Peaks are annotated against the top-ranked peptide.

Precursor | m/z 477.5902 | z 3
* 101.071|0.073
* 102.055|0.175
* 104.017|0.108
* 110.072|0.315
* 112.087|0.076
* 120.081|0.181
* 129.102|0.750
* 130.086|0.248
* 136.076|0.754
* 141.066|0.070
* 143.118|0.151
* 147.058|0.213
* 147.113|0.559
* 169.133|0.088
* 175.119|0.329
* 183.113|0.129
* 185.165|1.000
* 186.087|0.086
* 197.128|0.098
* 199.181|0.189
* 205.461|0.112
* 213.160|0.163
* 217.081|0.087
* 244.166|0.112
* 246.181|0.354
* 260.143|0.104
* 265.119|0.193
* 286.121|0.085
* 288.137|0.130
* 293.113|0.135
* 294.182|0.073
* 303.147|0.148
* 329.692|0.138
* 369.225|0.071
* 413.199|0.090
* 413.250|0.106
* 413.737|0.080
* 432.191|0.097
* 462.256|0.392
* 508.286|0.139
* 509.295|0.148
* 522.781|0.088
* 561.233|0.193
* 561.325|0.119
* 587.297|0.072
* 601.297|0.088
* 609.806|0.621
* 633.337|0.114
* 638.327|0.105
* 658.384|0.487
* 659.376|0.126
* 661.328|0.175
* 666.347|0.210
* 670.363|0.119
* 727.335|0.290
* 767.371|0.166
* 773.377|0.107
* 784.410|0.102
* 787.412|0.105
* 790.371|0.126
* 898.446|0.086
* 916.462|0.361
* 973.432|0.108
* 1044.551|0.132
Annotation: y1 at 147.113; y2 at 246.181; y4 at 462.256; y5 at 561.325; y6 at 658.384; y6 2+ at 329.692; y7 at 787.412; y8 at 916.462; y9 at 1044.551; y9 2+ at 522.781; y10 2+ at 609.806; y11 2+ at 666.347; b2 at 213.160; y1-H2O at 129.102; y1-NH3 at 130.086; y8-H2O at 898.446; y10-NH3 2+ at 601.297; a2 at 185.165; int(PV-CO) at 169.133; int(PV) at 197.128; int(SE) at 217.081; int(IC(pam)-CO) at 260.143; int(IC(pam)) at 288.137; int(C(pam)K) at 303.147; int(C(pam)KE) at 432.191; int(C(pam)KEE) at 561.233; imm. E at 102.055
Candidate: VIC(pam)KEEPVSEVK (confidence 99%)
Formula: C62H107N15O21S
Monoisotopic mass: 1429.7487 Da
Mass error: +0.1 ppm
Matched intensity: 56%
Cleavages seen: 10 of 11
Source protein: Formin-binding protein 4 (FNBP4, Q8N3X1)
Order not fixed by the main ion series: S9-E10

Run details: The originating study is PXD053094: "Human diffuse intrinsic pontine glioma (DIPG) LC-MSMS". The sample under study is from Homo sapiens. Conditions of this sample: material: anti-Flag immunoprecipitate from whole-cell lysate; extract: Flag affinity pull-down, SDS-PAGE gel bands. Protease used: trypsin. Peptides were fragmented with HCD and the spectra were recorded on Q Exactive HF.